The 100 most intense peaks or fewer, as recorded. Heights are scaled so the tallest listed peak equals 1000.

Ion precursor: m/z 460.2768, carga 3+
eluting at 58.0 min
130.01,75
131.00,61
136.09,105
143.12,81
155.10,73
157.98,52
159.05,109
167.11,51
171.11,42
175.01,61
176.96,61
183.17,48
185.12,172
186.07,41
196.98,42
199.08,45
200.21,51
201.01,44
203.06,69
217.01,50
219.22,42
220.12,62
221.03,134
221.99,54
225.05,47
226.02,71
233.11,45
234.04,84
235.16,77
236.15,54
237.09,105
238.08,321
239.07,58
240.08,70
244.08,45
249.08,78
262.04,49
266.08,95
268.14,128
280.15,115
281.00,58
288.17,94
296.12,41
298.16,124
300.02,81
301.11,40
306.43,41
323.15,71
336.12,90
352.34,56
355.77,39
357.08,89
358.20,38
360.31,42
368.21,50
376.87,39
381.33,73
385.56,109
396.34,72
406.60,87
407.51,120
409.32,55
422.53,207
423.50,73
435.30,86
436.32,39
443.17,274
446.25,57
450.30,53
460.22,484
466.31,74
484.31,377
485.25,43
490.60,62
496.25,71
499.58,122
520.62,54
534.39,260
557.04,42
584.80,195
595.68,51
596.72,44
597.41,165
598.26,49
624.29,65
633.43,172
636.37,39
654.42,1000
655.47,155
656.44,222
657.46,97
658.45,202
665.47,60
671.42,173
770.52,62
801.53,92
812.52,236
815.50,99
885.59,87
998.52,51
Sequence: LPGLIDVHVHLR(+10)
ID confidence: confident
Not ruled out: n/a
Chemical formula: C57[13C]6H105N15[15N]4O15 | Calculated mass: 1377.8120 Da | Precursor mass error: -2.5 ppm | Matched intensity: 31% | Backbone bonds with an ion: 11 of 11 | Source protein: Multifunctional protein CAD (CAD, P27708) | Protein positions: 1464-1475 | Taxon: Homo sapiens | Residues whose order the peaks leave open: none
Ion assignments:
y1 185.12
y2 298.16
y3 435.30
y4 534.39
y5 671.42
y6 770.52
y7 885.59
y7++ 443.17
y8 998.52
y10++ 584.80
y11++ 633.43
b3 268.14
b4 381.33
y1-H2O 167.11
y2-H2O 280.15
y5-NH3 654.42
a2 183.17
y5-NH3 iso1 655.47

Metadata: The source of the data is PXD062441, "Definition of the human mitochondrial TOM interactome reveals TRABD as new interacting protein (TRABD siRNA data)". The sample under study is from Homo sapiens. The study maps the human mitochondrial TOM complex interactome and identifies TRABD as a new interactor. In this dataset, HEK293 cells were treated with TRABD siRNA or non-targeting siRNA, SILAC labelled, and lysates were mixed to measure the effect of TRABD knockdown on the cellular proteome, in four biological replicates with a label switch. Conditions of this sample: strain: HEK293 Flp-In T-REx; material: whole cell lysate; medium: SILAC DMEM high glucose with 10% dialyzed FBS; time: 72 h after siRNA transfection; silac mix: TRABD siRNA versus non-targeting siRNA. The enzyme used for digestion was trypsin. Fragmentation by HCD; spectra measured on Orbitrap Ascend. Fragment m/z values are accurate only to about 0.5.